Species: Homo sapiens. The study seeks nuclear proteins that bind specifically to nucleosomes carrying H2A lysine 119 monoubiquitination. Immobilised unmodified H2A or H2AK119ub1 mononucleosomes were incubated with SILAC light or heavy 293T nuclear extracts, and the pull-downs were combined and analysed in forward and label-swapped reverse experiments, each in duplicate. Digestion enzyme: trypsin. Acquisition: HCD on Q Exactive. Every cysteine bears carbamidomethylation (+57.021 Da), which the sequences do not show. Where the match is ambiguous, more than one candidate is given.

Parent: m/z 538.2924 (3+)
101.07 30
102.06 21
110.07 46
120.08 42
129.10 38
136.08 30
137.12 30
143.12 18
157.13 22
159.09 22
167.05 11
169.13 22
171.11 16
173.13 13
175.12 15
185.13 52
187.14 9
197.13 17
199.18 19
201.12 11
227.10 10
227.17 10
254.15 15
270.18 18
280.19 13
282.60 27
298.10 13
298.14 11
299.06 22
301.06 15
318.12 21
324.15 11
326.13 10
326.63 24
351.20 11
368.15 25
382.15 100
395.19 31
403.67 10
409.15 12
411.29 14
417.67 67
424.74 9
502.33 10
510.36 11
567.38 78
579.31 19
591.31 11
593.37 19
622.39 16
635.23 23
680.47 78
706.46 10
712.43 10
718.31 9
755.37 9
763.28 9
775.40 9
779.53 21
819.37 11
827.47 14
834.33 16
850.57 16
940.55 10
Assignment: HCHEAQAVLGVLLR(+10)
Confidence in the match: very high
PTMs: a heavy SILAC label on R14 | Elemental formula: C63[13C]6H115N19[15N]4O19S | Calculated mass: 1611.8543 Da | Precursor error: +0.7 ppm | Matched intensity: 52% | Protein: Transducin beta-like protein 3 (TBL3, Q12788) | Location: 727-740 | Species: Homo sapiens | Residues the ladder does not order: H1-C2, H3-E4
Peak assignments:
101.07 30 immonium Q
102.06 21 immonium E
110.07 46 immonium H
120.08 42 ?
129.10 38 ?
136.08 30 ?
137.12 30 ?
143.12 18 AV-CO internal
157.13 22 ?
159.09 22 ?
167.05 11 ?
169.13 22 ?
171.11 16 AV internal
173.13 13 ?
175.12 15 ?
185.13 52 y1
187.14 9 ?
197.13 17 ?
199.18 19 LL-CO internal
201.12 11 ?
227.10 10 ?
227.17 10 LL internal
254.15 15 ?
270.18 18 VLG internal
280.19 13 ?
282.60 27 b4²⁺
298.10 13 b2
298.14 11 ?
299.06 22 ?
301.06 15 ?
318.12 21 b5²⁺
324.15 11 ?
326.13 10 ?
326.63 24 ?
351.20 11 ?
368.15 25 ?
382.15 100 b6²⁺
395.19 31 ?
403.67 10 ?
409.15 12 b7-NH3²⁺
411.29 14 y3
417.67 67 b7²⁺
424.74 9 ?
502.33 10 ?
510.36 11 y4
567.38 78 y5
579.31 19 ?
591.31 11 ?
593.37 19 ?
622.39 16 ?
635.23 23 b5
680.47 78 y6
706.46 10 ?
712.43 10 ?
718.31 9 ?
755.37 9 ?
763.28 9 ?
775.40 9 ?
779.53 21 y7
819.37 11 ?
827.47 14 ?
834.33 16 b7
850.57 16 y8
940.55 10 ?